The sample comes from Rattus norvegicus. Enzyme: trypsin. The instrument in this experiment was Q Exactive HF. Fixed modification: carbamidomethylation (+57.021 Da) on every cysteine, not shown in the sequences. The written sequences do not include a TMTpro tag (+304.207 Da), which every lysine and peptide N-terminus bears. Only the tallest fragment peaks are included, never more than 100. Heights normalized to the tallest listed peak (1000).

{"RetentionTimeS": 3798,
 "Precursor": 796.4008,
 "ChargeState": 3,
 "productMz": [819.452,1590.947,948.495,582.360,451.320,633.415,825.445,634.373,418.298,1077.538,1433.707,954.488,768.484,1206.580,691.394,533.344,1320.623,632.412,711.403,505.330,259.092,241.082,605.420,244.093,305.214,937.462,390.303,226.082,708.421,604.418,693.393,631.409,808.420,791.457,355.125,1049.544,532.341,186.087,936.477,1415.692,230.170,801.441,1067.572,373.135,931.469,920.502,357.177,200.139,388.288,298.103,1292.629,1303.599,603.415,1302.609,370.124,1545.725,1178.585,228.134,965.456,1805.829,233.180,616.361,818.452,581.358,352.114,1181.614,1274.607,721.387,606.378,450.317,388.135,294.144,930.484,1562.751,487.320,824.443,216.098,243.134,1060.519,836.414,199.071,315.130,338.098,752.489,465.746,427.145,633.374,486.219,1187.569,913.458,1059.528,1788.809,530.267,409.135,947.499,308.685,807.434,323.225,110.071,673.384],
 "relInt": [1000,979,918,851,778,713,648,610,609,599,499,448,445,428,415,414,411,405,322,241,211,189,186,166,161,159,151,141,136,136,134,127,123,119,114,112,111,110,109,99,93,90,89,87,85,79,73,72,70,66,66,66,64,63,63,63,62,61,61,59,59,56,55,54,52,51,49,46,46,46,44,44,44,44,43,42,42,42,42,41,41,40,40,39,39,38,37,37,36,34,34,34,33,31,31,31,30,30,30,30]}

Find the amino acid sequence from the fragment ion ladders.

The precursor at m/z 796.4008, charge 3+, has a neutral mass of 2386.181 Da.

y ladder as read from the C-terminus, with water plus a proton (19.018) as the base:
y1 451.320: +432.302 = K(+304.21)
y2 582.360: +131.040 = M
y3 711.403: +129.043 = E
y4 825.445: +114.042 = N
y5 954.488: +129.043 = E
y6 1067.572: +113.084 = L/I
y7 1181.614: +114.042 = N
MH+ - last y ion: 1205.57 = residues left unassigned

The b series goes from the N-terminus, and its starting value is a proton (1.007):
b1 418.298: +417.291 = L/I with the terminal +304.21
b2 505.330: +87.032 = S
b3 634.373: +129.043 = E
b4 691.394: +57.021 = G
b5 819.452: +128.058 = Q
b6 948.495: +129.043 = E
b7 1077.538: +129.043 = E
b8 1206.580: +129.042 = E
b9 1320.623: +114.043 = N
b10 1433.707: +113.084 = L/I
b11 1562.751: +129.044 = E
b13 1805.829: +243.078 = tentatively D + Q, or E + N, order unknown
Delta (MH+ - H2O - last b): 563.35 = tentatively K(+304.21) + M, order unknown

For the matched peptide, LSEGQEEENLENEMK, the calculated mass is 2386.182 Da. The steps do not tell L from I, so the letters chosen there are not shown by the ladders.

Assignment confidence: very high, 99%
Peak identities: y1 = 451.320 | y2 = 582.360 | y3 = 711.403 | y4 = 825.445 | y5 = 954.488 | y6 = 1067.572 | y7 = 1181.614 | b1 = 418.298 | b2 = 505.330 | b3 = 634.373 | b4 = 691.394 | b5 = 819.452 | b6 = 948.495 | b7 = 1077.538 | b8 = 1206.580 | b9 = 1320.623 | b10 = 1433.707 | b11 = 1562.751 | b13 = 1805.829 | y3-H2O = 693.393 | y4-H2O = 807.434 | y4-NH3 = 808.420 | y5-H2O = 936.477 | y5-NH3 = 937.462 | b2-H2O = 487.320 | b3-H2O = 616.361 | b4-H2O = 673.384 | b5-H2O = 801.441 | b6-H2O = 930.484 | b6-NH3 = 931.469 | b7-H2O = 1059.528 | b7-NH3 = 1060.519 | b9-H2O = 1302.609 | b9-NH3 = 1303.599 | b10-H2O = 1415.692 | b11-NH3 = 1545.725 | b13-NH3 = 1788.809 | a1 = 390.303 | a3 = 606.378 | a5 = 791.457 | a6 = 920.502 | a7 = 1049.544 | a8 = 1178.585 | a9 = 1292.629 | internal-GQ = 186.087 | internal-NL-CO = 200.139 | internal-EN-CO = 216.098 | internal-EN-H2O = 226.082 | internal-NL = 228.134 | internal-EE-H2O = 241.082 | internal-LE = 243.134 | internal-EN = 244.093 | internal-EE = 259.092 | internal-EGQ = 315.130 | internal-EEN-H2O = 355.125 | internal-ENL = 357.177 | internal-EEE-H2O = 370.124 | internal-EEN = 373.135 | internal-EEE = 388.135 | internal-EENL = 486.219 | whole tag = 305.214